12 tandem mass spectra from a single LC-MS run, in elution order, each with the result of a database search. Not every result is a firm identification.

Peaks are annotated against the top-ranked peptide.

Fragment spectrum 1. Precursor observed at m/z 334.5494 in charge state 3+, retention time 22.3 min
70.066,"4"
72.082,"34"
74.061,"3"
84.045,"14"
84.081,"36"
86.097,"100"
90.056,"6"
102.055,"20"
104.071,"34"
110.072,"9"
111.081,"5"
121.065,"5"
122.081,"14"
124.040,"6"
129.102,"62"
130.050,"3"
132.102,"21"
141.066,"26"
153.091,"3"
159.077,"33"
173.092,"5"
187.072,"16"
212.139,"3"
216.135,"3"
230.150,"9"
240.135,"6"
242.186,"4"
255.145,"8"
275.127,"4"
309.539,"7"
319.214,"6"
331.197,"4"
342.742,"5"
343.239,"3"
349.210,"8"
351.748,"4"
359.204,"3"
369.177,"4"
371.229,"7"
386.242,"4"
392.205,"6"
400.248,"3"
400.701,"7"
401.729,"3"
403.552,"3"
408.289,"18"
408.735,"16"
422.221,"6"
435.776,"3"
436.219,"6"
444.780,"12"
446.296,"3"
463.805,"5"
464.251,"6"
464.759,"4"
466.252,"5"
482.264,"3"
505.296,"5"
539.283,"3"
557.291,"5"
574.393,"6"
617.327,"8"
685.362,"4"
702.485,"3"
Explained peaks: y1 +L 132.102, y4 +SKV 446.296, y5 +K 574.393, y6 +K 702.485, y6²⁺ 351.748, y7²⁺ +L 408.289, b2 +GE 187.072, b7²⁺ 386.242, b8²⁺ +V 435.776, y6-H2O²⁺ 342.742, y8-H2O²⁺ 463.805, a2 159.077, ELK internal 371.229, imm. V 72.082, imm. E-H2O 84.045, imm. K-NH3 84.081, imm. L/I 86.097, imm. E 102.055
Putative peptide: GELKKSKVL - 0.99
Modifications: none | Formula: C45H84N12O13

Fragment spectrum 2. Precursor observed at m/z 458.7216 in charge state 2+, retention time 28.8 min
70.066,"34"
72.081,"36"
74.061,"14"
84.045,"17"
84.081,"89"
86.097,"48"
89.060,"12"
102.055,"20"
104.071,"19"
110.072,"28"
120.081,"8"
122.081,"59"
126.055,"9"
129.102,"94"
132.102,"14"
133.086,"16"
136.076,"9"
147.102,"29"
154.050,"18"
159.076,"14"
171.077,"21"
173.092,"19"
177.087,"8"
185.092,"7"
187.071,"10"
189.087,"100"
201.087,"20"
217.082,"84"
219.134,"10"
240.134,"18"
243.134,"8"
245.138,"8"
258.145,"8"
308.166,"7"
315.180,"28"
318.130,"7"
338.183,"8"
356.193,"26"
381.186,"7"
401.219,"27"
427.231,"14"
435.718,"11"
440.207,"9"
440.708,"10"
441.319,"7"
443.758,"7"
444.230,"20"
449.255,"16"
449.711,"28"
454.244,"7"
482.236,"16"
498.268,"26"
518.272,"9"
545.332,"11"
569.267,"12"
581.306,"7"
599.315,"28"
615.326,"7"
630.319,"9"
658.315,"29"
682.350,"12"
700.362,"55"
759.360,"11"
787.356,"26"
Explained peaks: y1 +L 132.102, y2 +S 219.134, y3 +H 356.193, y4 +A 427.231, y5 +A 498.268, y6 +T 599.315, y7 +T 700.362, b2 +SE 217.082, b3 +T 318.130, y3-H2O 338.183, y6-H2O 581.306, y7-H2O 682.350, a2 189.087, TAAH internal 381.186, imm. T 74.061, imm. E-H2O 84.045, imm. L/I 86.097, imm. E 102.055, imm. H 110.072
Putative peptide: SETTAAHSL - 0.99
Modifications: none | Formula: C37H61N11O16

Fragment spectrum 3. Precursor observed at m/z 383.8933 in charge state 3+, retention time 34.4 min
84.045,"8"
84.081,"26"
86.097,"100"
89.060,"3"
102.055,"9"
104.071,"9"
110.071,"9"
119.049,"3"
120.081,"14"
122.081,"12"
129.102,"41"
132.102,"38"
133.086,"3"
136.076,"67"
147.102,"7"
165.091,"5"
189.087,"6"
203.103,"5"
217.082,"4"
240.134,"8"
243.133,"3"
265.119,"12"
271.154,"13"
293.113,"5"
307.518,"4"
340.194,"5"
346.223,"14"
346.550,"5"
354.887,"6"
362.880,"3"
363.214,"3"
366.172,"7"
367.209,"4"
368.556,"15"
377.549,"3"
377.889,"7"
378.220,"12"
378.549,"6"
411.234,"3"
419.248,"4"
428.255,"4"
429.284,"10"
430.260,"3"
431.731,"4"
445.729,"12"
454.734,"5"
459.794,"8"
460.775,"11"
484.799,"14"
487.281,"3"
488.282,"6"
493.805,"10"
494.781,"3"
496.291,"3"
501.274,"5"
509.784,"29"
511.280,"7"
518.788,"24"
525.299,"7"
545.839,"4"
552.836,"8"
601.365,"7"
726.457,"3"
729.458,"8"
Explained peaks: y1 +L 132.102, y4 +RAE 488.282, y5 +L 601.365, y6 +K 729.458, y7²⁺ +K 429.284, y8²⁺ +E 493.805, b2 +YE 293.113, b8²⁺ 509.784, y2-H2O 243.133, y8-H2O²⁺ 484.799, b8-NH3²⁺ 501.274, a2 265.119, p-H2O³⁺ 377.889, p-NH3³⁺ 378.220, imm. E-H2O 84.045, imm. K-NH3 84.081, imm. L/I 86.097, imm. E 102.055, imm. Y 136.076
Putative peptide: YEKKLRAEL - 0.99
Modifications: none | Formula: C52H88N14O15

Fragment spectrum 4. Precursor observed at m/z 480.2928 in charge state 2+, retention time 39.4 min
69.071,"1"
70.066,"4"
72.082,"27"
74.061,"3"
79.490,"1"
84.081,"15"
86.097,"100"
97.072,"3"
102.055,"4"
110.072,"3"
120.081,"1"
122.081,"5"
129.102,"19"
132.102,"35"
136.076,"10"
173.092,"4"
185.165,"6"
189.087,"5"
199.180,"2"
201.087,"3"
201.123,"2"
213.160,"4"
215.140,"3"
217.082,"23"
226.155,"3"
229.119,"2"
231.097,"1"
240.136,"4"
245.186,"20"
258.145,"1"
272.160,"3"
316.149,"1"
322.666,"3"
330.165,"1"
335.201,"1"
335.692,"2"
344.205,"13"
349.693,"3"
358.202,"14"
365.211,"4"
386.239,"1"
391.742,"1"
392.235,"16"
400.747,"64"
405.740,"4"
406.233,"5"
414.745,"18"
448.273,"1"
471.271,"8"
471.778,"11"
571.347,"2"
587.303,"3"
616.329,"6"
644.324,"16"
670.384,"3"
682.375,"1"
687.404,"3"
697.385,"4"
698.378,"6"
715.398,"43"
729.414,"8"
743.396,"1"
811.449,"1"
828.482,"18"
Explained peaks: y1 +L 132.102, y2 +I 245.186, b2 +KE 258.145, b3 +K 386.239, b5 +TE 616.329, b6 +V 715.398, b6²⁺ 358.202, b7 +I 828.482, b7²⁺ 414.745, b2-H2O 240.136, b6-H2O 697.385, b6-NH3 698.378, b6-NH3²⁺ 349.693, b7-NH3 811.449, b7-H2O²⁺ 405.740, b7-NH3²⁺ 406.233, a6 687.404, p-NH3²⁺ 471.778, VI-CO internal 185.165, EV-CO internal 201.123, VI internal 213.160, EV internal 229.119, TE internal 231.097, TEV internal 330.165, imm. V 72.082, imm. T 74.061, imm. K-NH3 84.081, imm. L/I 86.097, imm. E 102.055
Putative peptide: KEKTEVIL - 0.75

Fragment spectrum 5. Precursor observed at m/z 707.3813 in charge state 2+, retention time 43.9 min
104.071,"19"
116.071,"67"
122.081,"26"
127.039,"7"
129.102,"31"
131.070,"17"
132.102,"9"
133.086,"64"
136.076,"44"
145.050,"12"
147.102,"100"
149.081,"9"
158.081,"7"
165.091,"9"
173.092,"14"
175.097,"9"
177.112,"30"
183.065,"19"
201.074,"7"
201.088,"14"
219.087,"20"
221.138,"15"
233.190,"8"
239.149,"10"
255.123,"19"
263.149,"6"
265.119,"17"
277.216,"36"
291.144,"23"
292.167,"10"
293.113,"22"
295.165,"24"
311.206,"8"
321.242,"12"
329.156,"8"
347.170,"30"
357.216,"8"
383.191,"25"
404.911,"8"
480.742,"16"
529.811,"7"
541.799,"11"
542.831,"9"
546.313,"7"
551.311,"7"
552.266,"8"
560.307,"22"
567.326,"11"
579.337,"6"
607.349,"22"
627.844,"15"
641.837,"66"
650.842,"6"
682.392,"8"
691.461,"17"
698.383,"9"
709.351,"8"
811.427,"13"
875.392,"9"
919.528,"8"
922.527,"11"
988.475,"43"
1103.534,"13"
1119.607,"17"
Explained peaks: y1 +L 132.102, y2 +Y 295.165, y7 922.527, y9²⁺ +YK 607.349, b2 +AE 201.088, b9 1119.607, b9²⁺ 560.307, b10²⁺ +Y 641.837, a2 173.092, p-H2O²⁺ 698.383, imm. Y 136.076
Putative peptide: AEYKKKEELYL - 0.90
Modifications: none | Formula: C66H104N14O20

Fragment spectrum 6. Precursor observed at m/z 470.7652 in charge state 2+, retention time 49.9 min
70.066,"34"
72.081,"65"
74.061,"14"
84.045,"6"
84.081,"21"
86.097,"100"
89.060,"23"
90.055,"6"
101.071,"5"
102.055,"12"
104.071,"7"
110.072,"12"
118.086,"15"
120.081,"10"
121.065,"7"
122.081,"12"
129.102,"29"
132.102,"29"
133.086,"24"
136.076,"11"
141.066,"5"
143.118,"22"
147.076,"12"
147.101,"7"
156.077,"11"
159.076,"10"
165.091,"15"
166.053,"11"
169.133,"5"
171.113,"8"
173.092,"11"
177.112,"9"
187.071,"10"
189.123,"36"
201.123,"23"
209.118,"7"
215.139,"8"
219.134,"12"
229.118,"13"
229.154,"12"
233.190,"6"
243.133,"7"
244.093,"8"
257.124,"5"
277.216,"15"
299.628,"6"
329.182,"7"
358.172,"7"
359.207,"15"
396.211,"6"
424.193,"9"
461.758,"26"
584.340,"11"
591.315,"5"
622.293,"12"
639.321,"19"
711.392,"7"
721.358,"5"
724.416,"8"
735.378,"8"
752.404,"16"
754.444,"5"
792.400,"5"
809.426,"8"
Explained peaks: y1 +L 132.102, y2 +G 189.123, b6 639.321, b7 +I 752.404, b8 +G 809.426, y2-H2O 171.113, b6-NH3 622.293, b7-NH3 735.378, b8-NH3 792.400, b8-H2O²⁺ 396.211, a1 101.071, p-H2O²⁺ 461.758, imm. P 70.066, imm. E-H2O 84.045, imm. L/I 86.097, imm. E 102.055
Putative peptide: QERPGAIGL - 0.90
Modifications: none | Formula: C40H69N13O13

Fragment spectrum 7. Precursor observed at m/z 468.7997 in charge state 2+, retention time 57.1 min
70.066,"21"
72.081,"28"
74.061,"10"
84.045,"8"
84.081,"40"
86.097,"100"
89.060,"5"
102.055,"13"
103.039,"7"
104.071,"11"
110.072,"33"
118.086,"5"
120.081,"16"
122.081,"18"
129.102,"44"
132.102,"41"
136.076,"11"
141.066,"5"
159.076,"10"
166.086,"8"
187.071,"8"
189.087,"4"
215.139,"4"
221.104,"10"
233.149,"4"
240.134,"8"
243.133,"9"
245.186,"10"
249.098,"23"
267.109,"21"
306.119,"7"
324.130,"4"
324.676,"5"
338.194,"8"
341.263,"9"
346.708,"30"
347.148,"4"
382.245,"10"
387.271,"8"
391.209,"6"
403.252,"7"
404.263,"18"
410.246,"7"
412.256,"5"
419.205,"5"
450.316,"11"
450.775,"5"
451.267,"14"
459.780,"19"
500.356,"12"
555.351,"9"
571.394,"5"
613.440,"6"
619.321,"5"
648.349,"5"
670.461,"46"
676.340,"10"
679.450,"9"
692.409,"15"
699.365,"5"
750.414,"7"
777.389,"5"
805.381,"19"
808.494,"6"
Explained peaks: y1 +L 132.102, y2 +L 245.186, y3 +H 382.245, y6 +VVV 679.450, y7 +E 808.494, b5 555.351, b6 +H 692.409, b6²⁺ 346.708, b7²⁺ +L 403.252, b2-H2O 240.134, b6-NH3²⁺ 338.194, imm. V 72.081, imm. E-H2O 84.045, imm. K-NH3 84.081, imm. L/I 86.097, imm. E 102.055, imm. H 110.072
Putative peptide: KEVVVHLL - 0.90 or KLEALHLL - 0.05
Modifications: none | Formula: C44H77N11O11

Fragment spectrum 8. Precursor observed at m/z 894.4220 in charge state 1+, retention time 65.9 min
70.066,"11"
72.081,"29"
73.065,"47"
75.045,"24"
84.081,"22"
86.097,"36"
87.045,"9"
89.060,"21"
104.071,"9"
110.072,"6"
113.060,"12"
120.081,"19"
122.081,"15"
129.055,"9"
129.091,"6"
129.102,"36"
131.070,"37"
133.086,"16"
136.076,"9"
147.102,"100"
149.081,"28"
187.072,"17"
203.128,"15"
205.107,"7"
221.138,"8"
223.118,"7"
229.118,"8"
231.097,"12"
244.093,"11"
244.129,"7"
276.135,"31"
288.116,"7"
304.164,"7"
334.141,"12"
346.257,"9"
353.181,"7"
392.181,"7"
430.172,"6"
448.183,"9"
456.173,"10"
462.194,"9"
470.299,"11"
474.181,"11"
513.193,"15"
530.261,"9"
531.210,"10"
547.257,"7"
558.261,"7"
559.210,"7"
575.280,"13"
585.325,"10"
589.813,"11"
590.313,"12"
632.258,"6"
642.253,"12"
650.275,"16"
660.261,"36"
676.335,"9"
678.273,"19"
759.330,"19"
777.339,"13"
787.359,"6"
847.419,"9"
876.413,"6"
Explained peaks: b2 +TE 231.097, b3 +G 288.116, b5 +GE 474.181, b6 +G 531.210, b7 +F 678.273, b8 +V 777.339, b5-H2O 456.173, b6-H2O 513.193, b7-H2O 660.261, b8-H2O 759.330, a7 650.275, p-H2O 876.413, EGG internal 244.093, GFV internal 304.164, EGF internal 334.141, imm. V 72.081, imm. F 120.081
Putative peptide: TEGGEGFVV - 0.99
Modifications: none | Formula: C39H59N9O15

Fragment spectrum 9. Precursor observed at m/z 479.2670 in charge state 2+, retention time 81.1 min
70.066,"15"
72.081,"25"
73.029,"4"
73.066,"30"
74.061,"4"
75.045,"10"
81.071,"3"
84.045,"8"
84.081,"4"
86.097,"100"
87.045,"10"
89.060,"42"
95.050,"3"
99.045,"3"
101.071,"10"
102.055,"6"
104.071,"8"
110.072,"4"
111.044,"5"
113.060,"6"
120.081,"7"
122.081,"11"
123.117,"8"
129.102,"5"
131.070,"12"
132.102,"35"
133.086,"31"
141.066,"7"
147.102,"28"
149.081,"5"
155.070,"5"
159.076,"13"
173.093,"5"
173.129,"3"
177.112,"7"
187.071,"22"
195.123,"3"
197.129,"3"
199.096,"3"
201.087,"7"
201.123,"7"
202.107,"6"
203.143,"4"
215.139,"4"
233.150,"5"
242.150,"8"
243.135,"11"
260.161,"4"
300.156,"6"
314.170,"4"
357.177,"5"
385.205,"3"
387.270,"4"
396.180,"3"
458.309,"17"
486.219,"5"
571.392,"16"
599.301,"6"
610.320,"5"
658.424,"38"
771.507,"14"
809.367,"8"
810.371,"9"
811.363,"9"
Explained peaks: y1 +L 132.102, y2 +Q 260.161, b2 +LE 243.135, b3 +N 357.177, b4 +E 486.219, b5 +L 599.301, y2-H2O 242.150, a2 215.139, imm. V 72.081, imm. E-H2O 84.045, imm. L/I 86.097, imm. Q 101.071, imm. E 102.055
Putative peptide: LENELVQL - 0.90 or AELALQEAI - 0.05
Modifications: none | Formula: C42H72N10O15
Likely also present: GELSLARVL [z=2] - b2 187.071, b3 300.156, y3 387.270, y4 458.309, y5 571.392, y6 658.424, y7 771.507

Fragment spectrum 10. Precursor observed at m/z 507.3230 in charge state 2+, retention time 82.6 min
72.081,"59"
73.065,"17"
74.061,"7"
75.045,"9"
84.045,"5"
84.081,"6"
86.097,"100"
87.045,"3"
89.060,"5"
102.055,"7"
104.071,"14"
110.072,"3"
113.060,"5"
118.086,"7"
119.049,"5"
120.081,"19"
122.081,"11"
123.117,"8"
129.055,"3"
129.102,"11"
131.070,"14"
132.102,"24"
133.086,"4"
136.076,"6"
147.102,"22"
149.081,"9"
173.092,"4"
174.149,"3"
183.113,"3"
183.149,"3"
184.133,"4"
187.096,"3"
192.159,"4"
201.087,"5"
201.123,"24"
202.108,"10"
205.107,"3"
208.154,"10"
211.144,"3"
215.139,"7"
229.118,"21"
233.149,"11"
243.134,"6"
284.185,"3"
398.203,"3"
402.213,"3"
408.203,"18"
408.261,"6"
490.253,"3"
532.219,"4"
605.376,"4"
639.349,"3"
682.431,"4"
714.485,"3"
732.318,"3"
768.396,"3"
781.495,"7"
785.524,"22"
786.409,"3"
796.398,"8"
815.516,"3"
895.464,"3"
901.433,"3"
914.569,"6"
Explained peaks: y1 +L 132.102, y2 +T 233.149, y6 714.485, y7 +A 785.524, y8 +E 914.569, b2 +VE 229.118, b6 682.431, b7 +V 781.495, y2-H2O 215.139, a2 201.123, EA-CO internal 173.092, EA internal 201.087, imm. V 72.081, imm. T 74.061, imm. E-H2O 84.045, imm. L/I 86.097, imm. E 102.055
Putative peptide: VEAIRLVTL - 0.99
Modifications: none | Formula: C46H84N12O13

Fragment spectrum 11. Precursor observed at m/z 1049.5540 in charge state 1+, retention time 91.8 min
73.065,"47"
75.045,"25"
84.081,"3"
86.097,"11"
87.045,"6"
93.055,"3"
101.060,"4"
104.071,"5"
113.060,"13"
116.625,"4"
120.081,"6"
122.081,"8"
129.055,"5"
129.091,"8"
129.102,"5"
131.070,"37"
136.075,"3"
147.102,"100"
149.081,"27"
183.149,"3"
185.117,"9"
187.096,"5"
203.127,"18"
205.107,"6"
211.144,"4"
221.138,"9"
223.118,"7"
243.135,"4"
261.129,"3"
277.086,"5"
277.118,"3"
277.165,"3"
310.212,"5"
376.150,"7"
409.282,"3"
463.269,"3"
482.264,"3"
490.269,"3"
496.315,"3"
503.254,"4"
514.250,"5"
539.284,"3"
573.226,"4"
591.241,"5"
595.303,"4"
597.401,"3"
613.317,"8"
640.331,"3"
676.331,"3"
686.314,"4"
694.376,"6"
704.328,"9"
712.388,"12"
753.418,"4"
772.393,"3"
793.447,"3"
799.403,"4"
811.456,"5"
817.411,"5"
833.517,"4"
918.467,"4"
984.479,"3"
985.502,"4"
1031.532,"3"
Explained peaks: b2 +M(+15.99)E 277.086, b3 +V 376.150, b6 +GSA 591.241, b7 +L 704.328, b8 +L 817.411, b9 +T 918.467, b6-H2O 573.226, b7-CH4SO 640.331, b7-H2O 686.314, b8-CH4SO 753.418, b8-H2O 799.403, a7 676.331, p-H2O 1031.532, imm. L/I 86.097
Putative peptide: M(+15.99)EVGSALLTL - 0.90
Modifications: oxidation on M1 | Formula: C45H80N10O16S

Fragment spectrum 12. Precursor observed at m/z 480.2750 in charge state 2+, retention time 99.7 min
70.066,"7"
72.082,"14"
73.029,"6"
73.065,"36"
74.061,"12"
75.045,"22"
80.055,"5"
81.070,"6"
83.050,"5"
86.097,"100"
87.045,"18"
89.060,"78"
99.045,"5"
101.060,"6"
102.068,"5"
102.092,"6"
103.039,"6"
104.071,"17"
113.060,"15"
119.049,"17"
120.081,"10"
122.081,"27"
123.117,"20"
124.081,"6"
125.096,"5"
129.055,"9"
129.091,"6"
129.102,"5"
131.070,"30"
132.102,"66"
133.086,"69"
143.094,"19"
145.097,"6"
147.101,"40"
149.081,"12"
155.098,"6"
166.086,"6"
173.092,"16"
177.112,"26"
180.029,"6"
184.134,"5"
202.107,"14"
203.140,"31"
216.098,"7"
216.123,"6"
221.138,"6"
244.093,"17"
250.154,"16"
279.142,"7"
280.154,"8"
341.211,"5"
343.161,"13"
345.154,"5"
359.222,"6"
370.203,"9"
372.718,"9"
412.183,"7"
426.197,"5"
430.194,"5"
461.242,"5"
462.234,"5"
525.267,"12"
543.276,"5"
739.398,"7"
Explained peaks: y1 +L 132.102, y2 +A 203.140, b2 +NE 244.093, b3 +V 343.161, b4 +S 430.194, b5 +L 543.276, b4-H2O 412.183, b5-H2O 525.267, b7-H2O 739.398, a2 216.098, imm. V 72.082, imm. T 74.061, imm. L/I 86.097
Putative peptide: NEVSLLTAL - 0.95
Modifications: none | Formula: C42H74N10O15

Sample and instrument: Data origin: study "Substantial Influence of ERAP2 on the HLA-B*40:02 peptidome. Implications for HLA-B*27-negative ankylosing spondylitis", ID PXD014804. Organism(s): Homo sapiens. Data were acquired on peptides that had not been treated with a protease. Fragment spectra were generated by HCD and measured on Q Exactive.